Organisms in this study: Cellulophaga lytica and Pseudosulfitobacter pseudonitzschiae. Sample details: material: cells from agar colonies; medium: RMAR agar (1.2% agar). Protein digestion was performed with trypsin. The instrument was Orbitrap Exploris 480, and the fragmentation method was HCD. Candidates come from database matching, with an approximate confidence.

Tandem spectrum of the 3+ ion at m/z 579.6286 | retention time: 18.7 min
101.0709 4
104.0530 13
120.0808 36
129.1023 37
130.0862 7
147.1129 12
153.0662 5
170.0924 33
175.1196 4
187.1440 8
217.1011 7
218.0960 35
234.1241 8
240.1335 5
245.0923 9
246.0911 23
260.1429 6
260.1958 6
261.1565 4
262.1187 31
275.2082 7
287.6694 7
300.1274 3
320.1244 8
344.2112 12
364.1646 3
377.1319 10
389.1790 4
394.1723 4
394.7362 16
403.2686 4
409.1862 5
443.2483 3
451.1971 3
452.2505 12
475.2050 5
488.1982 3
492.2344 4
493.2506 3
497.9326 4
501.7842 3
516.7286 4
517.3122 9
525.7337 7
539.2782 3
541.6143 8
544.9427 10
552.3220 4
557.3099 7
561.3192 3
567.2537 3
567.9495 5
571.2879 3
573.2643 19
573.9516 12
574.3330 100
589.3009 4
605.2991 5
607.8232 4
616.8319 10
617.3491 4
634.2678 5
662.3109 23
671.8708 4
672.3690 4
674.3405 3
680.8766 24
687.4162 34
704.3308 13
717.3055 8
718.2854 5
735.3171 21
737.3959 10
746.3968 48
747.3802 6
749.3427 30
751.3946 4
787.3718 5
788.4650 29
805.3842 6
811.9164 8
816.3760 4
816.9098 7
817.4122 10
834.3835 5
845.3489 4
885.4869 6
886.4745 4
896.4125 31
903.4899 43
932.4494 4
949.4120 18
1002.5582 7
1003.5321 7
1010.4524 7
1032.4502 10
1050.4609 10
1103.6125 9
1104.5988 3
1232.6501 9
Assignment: NMMKETVDTLGNQKK, almost certain
Mods: none | Bond coverage: 14 of 14 | Species: Cellulophaga lytica | Precursor neutral mass: 1735.864 Da | Order taken from the database: none
Peak identities: 101.0709 imm Q; 104.0530 imm M; 129.1023 y1-H2O; 130.0862 y1-NH3; 147.1129 y1; 218.0960 a2; 246.0911 b2; 260.1429 internal-MK; 275.2082 y2; 287.6694 y5++; 344.2112 y6++; 377.1319 b3; 394.7362 y7++; 403.2686 y3; 409.1862 b7-NH3++; 443.2483 y8-H2O++; 452.2505 y8++; 488.1982 b4-NH3; 497.9326 y13+++; 501.7842 y9++; 516.7286 b9-H2O++; 517.3122 y4; 525.7337 b9++; 541.6143 y14+++; 557.3099 y5-NH3; 573.9516 p-NH3+++; 574.3330 y5; 607.8232 y11-H2O++; 616.8319 y11++; 634.2678 b5; 671.8708 y12-H2O++; 672.3690 y12-NH3++; 680.8766 y12++; 687.4162 y6; 717.3055 b6-H2O; 718.2854 b6-NH3; 735.3171 b6; 737.3959 y13-H2O++; 746.3968 y13++; 787.3718 b14-NH3++; 788.4650 y7; 811.9164 y14++; 816.3760 b7-H2O; 834.3835 b7; 885.4869 y8-H2O; 903.4899 y8; 949.4120 b8; 1002.5582 y9; 1032.4502 b9-H2O; 1050.4609 b9; 1103.6125 y10; 1232.6501 y11
Likely also present: FNFSGSEQNK, charge 2, m/z 579.26; its peaks: 261.1565 y2; 262.1187 b2; 662.3109 y6; 749.3427 y7; 896.4125 y8; 1010.4524 y9